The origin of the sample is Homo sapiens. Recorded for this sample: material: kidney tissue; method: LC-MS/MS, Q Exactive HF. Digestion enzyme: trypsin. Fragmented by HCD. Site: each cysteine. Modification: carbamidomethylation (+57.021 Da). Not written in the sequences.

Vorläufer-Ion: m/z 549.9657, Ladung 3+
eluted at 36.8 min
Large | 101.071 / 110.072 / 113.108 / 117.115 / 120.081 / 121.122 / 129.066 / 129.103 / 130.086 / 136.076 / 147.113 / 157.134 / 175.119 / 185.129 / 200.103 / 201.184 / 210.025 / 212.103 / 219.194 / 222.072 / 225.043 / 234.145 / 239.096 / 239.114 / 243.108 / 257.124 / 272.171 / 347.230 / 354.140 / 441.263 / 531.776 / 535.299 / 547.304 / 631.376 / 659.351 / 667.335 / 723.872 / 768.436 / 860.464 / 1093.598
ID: LAQQNPDLHNAVLSK
Match confidence: almost certain
Modified residues: none; Monoisotopic mass: 1646.8740 Da; Matched intensity: 61%; Cleavages seen: 8 of 14; Organism: Homo sapiens; Residues the ladder does not order: L1-A2, Q3-N5, P6-D7, N10-V12
Interpreted peaks: {"a2": 157.134, "y1-H2O": 129.103, "y2": 234.145, "y10++": 547.304, "immonium H": 110.072, "immonium Q": 101.071, "y10": 1093.598, "b2": 185.129, "y3": 347.230, "y1": 147.113, "y1-NH3": 130.086, "y6": 631.376, "int AQ": 200.103, "y7": 768.436, "y13-NH3++": 723.872, "y8++": 441.263, "y12-H2O++": 659.351, "int QQ": 257.124, "int NP": 212.103, "int QN": 243.108}